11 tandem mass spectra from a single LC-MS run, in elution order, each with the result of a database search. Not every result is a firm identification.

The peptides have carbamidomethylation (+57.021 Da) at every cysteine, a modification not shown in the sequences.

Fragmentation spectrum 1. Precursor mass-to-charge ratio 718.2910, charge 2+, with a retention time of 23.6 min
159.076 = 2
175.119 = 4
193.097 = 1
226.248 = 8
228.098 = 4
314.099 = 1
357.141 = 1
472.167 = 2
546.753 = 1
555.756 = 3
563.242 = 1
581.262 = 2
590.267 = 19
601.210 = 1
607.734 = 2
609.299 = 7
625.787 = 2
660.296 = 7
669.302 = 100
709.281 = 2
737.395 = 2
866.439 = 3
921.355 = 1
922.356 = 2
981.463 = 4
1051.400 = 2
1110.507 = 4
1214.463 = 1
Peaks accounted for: 175.119 y1 +R, 609.299 y5, 737.395 y6 +K, 866.439 y7 +E, 981.463 y8 +D, 1110.507 y9 +E, 555.756 y9^2, 159.076 b2 +SA, 546.753 y9-18^2, 590.267 y10-98^2, 625.787 y11-98^2, 228.098 b3-98, 357.141 b4-98, 472.167 b5-98, 601.210 b6-98, 669.302 precursor-98^2, 709.281 precursor-18^2
Possible sequences:
#1 SAS(+79.97)EDEKGTFER 99%

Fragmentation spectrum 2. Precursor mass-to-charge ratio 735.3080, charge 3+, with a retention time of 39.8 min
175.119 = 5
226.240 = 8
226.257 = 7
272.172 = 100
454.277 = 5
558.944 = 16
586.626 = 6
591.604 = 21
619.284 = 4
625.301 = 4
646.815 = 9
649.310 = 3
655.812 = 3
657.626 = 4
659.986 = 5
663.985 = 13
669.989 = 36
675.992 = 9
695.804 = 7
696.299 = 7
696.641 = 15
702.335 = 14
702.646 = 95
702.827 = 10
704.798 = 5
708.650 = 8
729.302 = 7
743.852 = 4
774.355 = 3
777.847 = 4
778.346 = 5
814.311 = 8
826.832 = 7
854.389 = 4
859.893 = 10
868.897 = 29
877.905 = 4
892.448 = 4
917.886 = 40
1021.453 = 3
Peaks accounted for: 175.119 y1 +R, 272.172 y2 +P, 695.804 y11^2, 591.604 y14^3 +PER, 814.311 b6, 704.798 b11^2, 826.832 b13^2 +ED, 454.277 y4-98, 646.815 y11-98^2, 655.812 b11-98^2, 777.847 b13-98^2, 917.886 b15-98^2, 702.646 precursor-98^3, 729.302 precursor-18^3, 696.299 y11^2 13C, 778.346 b13-98^2 13C
Possible sequences:
#1 YS(+79.97)TPERPREPDEDVT(+79.97)PR 55%
#2 YST(+79.97)PERPREPDEDVT(+79.97)PR 30%
Positional isomers that this scan does not fully resolve.

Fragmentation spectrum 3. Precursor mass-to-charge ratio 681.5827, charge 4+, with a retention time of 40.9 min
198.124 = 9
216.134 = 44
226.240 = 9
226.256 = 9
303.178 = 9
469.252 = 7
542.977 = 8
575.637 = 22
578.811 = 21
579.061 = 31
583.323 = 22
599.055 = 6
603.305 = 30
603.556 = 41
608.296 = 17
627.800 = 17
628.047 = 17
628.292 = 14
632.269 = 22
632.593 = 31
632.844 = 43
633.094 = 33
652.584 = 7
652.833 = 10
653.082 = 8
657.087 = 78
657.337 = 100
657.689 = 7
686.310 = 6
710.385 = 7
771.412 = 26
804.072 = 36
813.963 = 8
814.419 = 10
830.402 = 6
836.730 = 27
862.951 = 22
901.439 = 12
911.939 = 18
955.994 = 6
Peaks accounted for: 303.178 y2 +QR, 911.939 y15^2, 608.296 y15^3, 836.730 y23^3, 627.800 y23^4, 216.134 b2 +SK, 830.402 b9, 901.439 b10 +A, 469.252 y4-98, 814.419 y14-98^2, 862.951 y15-98^2, 198.124 b2-18, 628.292 b7-17, 657.087 precursor-98^4, 628.047 y23^4 13C, 657.337 precursor-98^4 13C
Possible sequences:
#1 SKPSSASANAPPTLRPAS(+79.97)TRVPS(+79.97)QR 35%
#2 SKPSSASANAPPT(+79.97)LRPASTRVPS(+79.97)QR 30%
#3 SKPSSASANAPPTLRPAST(+79.97)RVPS(+79.97)QR 15%
#4 SKPSSASANAPPT(+79.97)LRPAS(+79.97)TRVPSQR 5%
Positional isomers that this scan does not fully resolve.

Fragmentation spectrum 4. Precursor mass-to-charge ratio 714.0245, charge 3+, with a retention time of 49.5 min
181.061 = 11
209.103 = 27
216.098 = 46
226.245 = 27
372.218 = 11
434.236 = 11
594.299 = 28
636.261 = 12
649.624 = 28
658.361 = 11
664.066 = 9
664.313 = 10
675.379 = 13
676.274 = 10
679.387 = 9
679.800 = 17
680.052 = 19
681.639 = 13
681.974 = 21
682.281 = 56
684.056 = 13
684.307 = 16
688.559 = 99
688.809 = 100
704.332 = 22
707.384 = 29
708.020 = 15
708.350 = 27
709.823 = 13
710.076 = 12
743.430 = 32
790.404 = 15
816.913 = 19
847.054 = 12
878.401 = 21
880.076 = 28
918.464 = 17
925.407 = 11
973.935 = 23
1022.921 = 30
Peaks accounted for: 434.236 y4, 675.379 y6 +QI, 790.404 y7 +D, 918.464 y8 +Q, 816.913 y14^2, 708.020 precursor-18^3, 708.350 precursor-17^3
Possible sequences:
#1 DTYKTEQDKLQDQISTAR 90%

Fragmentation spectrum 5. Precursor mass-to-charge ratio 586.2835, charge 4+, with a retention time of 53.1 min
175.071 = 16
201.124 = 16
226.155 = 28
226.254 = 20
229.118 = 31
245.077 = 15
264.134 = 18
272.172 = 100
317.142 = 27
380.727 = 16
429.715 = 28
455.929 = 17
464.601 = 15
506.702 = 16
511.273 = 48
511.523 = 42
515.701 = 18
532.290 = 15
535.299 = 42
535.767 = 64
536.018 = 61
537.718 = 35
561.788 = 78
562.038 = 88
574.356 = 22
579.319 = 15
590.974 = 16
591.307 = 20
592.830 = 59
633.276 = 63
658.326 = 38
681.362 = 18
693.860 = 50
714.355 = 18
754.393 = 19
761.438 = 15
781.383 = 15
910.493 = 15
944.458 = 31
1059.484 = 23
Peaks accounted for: 272.172 y2 +PR, 633.276 y5 +PPS(+79.97), 317.142 y5^2, 429.715 y7^2 +PK, 535.767 y18^4, 781.383 b7, 535.299 y5-98, 380.727 y7-98^2, 693.860 b13-98^2, 175.071 a2, 561.788 precursor-98^4, 536.018 y18^4 13C, 562.038 precursor-98^4 13C
Possible sequences:
#1 SDPPRLDAPRPTT(+79.97)PKPPS(+79.97)PR 45%
#2 SDPPRLDAPRPT(+79.97)TPKPPS(+79.97)PR 10%
Positional isomers that this scan does not fully resolve.

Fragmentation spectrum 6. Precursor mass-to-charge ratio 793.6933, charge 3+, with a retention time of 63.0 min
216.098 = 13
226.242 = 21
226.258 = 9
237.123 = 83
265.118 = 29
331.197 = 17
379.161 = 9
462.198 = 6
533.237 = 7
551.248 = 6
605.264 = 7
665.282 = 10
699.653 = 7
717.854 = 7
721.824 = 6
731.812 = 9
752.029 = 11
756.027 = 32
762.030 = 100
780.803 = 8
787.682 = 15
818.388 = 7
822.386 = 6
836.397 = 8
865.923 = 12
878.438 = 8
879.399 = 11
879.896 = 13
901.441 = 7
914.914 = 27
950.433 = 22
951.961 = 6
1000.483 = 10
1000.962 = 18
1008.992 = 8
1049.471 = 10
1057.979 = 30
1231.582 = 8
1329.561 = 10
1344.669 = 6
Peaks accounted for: 331.197 y3 +PSK, 1329.561 y12, 665.282 y12^2, 721.824 y13^2 +L, 879.399 y16^2 +DSL, 914.914 y17^2 +A, 950.433 y18^2 +A, 1000.962 y19^2 +T, 1057.979 y20^2 +N, 265.118 b2 +TY, 379.161 b3 +N, 551.248 b5 +TA, 1231.582 y12-98, 1344.669 y13-98, 865.923 y17-98^2, 901.441 y18-98^2, 951.961 y19-98^2, 1008.992 y20-98^2, 1049.471 y20-17^2, 462.198 b4-18, 533.237 b5-18, 237.123 a2, 787.682 precursor-18^3, 216.098 internal-NT, 879.896 y16^2 13C
Possible sequences:
#1 TYNTAADSLLGETSAKS(+79.97)EEPSK 45%
#2 TYNTAADSLLGETS(+79.97)AKSEEPSK 30%
#3 TYNTAADSLLGET(+79.97)SAKSEEPSK 10%
Positional isomers that this scan does not fully resolve.

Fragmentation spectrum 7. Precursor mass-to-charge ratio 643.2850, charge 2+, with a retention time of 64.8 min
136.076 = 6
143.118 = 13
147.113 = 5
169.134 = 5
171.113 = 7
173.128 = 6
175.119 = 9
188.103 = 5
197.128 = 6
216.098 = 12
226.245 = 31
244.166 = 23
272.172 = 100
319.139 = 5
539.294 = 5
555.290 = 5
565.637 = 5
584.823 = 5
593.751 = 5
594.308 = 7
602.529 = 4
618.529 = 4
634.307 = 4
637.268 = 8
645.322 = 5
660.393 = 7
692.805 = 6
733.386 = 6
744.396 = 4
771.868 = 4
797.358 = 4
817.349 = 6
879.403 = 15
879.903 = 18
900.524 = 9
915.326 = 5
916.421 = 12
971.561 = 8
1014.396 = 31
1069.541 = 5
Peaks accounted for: 175.119 y1 +R, 272.172 y2 +P, 555.290 y5 +PAD, 593.751 y10^2, 197.128 b2 +VP, 1014.396 b9, 916.421 b9-98, 169.134 a2, 136.076 imm(Y)
Possible sequences:
#1 VPFGYS(+79.97)PADPR 95%

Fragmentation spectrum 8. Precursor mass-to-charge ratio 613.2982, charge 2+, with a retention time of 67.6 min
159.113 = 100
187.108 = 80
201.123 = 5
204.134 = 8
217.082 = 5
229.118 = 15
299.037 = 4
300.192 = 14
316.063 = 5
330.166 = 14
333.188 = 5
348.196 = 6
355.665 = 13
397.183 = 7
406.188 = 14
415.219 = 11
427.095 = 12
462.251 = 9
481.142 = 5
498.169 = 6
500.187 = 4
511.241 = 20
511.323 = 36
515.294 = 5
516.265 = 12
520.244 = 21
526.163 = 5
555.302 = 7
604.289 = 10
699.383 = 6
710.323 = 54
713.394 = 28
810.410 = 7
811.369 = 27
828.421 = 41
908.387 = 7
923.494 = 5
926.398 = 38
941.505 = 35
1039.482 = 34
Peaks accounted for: 333.188 y3 +SAR, 500.187 y4 +S(+79.97), 710.323 y6 +PL, 355.665 y6^2, 811.369 y7 +T, 406.188 y7^2, 926.398 y8 +D, 1039.482 y9 +L, 520.244 y9^2, 187.108 b2 +SV, 300.192 b3 +L, 415.219 b4 +D, 516.265 b5 +T, 515.294 y5-98, 713.394 y7-98, 397.183 y7-18^2, 828.421 y8-98, 908.387 y8-18, 941.505 y9-98, 511.241 y9-18^2, 159.113 a2, 604.289 precursor-18^2, 201.123 internal-LD-28, 217.082 internal-DT, 229.118 internal-LD, 330.166 internal-LDT
Possible sequences:
#1 SVLDTPLS(+79.97)SAR 90%
#2 SVLDTPLSS(+79.97)AR 5%
Positional isomers that this scan does not fully resolve.

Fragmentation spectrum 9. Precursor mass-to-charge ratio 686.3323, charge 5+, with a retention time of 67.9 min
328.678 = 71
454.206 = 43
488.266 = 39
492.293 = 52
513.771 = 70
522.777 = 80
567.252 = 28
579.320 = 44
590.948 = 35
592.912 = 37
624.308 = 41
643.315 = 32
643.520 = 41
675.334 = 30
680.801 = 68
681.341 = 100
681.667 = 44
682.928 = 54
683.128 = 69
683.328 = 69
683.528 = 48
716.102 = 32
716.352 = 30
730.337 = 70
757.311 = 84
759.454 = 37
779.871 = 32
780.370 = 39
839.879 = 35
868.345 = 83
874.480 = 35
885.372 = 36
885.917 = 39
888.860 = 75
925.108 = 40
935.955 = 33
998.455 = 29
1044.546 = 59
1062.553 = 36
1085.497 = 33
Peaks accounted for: 328.678 y6^2, 680.801 y12^2, 454.206 y12^3, 730.337 y13^2 +V, 779.871 y14^2 +V, 567.252 b5, 885.917 b16^2, 590.948 b16^3, 682.928 precursor-17^5, 683.128 precursor-17^5 13C, 683.328 precursor-17^5 13C2, 683.528 precursor-17^5 13C3, 780.370 y14^2 13C
Possible sequences:
#1 SENHVFADAIGHHIQNVVVHEGEHDSHGSIR 60%

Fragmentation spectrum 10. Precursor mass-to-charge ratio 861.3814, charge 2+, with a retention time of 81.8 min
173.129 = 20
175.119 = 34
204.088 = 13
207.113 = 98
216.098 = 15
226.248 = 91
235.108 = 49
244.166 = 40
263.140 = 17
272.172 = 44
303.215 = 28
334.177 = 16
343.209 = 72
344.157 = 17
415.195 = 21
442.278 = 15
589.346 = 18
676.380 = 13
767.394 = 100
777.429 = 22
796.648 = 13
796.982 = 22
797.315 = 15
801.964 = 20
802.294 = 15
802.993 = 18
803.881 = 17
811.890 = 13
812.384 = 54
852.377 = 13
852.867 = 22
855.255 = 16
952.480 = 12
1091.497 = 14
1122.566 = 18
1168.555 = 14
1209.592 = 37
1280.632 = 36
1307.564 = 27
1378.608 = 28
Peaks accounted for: 175.119 y1 +R, 272.172 y2 +P, 343.209 y3 +A, 442.278 y4 +V, 589.346 y5 +F, 676.380 y6 +S, 777.429 y7 +T, 1091.497 y9 +S(+79.97)F, 1307.564 y11 +SE, 1378.608 y12 +A, 216.098 b2 +NT, 344.157 b3 +Q, 415.195 b4 +A, 1122.566 y10-98, 1209.592 y11-98, 1280.632 y12-98, 852.377 precursor-18^2, 852.867 precursor-17^2, 207.113 internal-SF-28, 235.108 internal-SF, 334.177 internal-SFV
Possible sequences:
#1 NTQASES(+79.97)FTSFVAPR 98%

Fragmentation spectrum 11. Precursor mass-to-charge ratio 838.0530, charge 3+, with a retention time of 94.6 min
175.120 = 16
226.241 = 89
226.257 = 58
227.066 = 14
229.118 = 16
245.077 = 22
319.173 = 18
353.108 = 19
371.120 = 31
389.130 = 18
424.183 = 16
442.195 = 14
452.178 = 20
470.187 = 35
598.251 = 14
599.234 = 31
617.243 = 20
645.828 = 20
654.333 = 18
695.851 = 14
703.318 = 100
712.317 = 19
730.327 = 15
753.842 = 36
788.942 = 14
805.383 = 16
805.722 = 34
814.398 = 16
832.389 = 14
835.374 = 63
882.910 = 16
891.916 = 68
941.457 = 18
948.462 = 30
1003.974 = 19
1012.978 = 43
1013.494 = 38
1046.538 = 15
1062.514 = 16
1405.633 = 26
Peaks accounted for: 175.120 y1 +R, 319.173 y3 +SG, 598.251 y11^2, 1405.633 y13 +PI, 703.318 y13^2, 753.842 y14^2 +T, 835.374 y15^2 +Y, 891.916 y16^2 +L, 948.462 y17^2 +I, 1012.978 y18^2 +E, 1062.514 y19^2 +V, 245.077 b2 +ED, 389.130 b4 +GS, 617.243 b6 +VE, 730.327 b7 +I, 654.333 y13-98^2, 882.910 y16-18^2, 1003.974 y18-18^2, 227.066 b2-18, 371.120 b4-18, 470.187 b5-18, 599.234 b6-18, 712.317 b7-18, 229.118 internal-VE
Possible sequences:
#1 EDGSVEILYTPIAGSS(+79.97)PM(+15.99)HISGR 65%
#2 EDGSVEILYTPIAGS(+79.97)SPM(+15.99)HISGR 30%
Positional isomers that this scan does not fully resolve.

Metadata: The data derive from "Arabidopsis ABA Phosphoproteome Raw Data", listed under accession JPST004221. Biological source: Arabidopsis thaliana. Recorded for this sample: strain: Col-0; genotype: wild type; material: shoot; treatment: abscisic acid (ABA); dose: 50 µM; time: 90 min; extract: phosphopeptide enrichment (HAMMOC). Cleaved with trypsin. Instrument used: Q Exactive. Fragmentation used: HCD.